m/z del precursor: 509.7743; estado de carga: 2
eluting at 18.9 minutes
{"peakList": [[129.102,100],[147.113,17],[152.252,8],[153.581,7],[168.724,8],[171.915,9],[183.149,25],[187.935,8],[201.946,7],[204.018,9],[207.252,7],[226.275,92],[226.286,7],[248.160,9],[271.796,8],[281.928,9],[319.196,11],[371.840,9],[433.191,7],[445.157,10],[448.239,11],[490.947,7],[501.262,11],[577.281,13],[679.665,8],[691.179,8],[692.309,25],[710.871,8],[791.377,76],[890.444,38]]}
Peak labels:
ion	m/z
y1	147.113
y2	248.160
y3	319.196
y4	448.239
y5	577.281
y6	692.309
y7	791.377
y8	890.444
y1-H2O	129.102
prec-NH3++	501.262
int. DEEA	445.157
Proposed sequence: KVVDEEATK [99%]
Molecular formula: C43H75N11O17
Error: -0.2 ppm
Intensity explained: 56%
Bond coverage: 8 of 8
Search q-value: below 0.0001
From protein: Heat shock protein 90C (HSP90C, Q66T67)
Location: 294-302
Organism: Chlamydomonas reinhardtii
Neutral mass: 1017.534 Da

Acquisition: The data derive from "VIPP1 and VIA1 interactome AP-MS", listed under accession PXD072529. Species in the dataset: Synechocystis sp. PCC 6803 and Chlamydomonas reinhardtii. The sample: extract: co-immunoprecipitation eluate, in-gel trypsin digest. Digested with trypsin. The fragmentation method was HCD.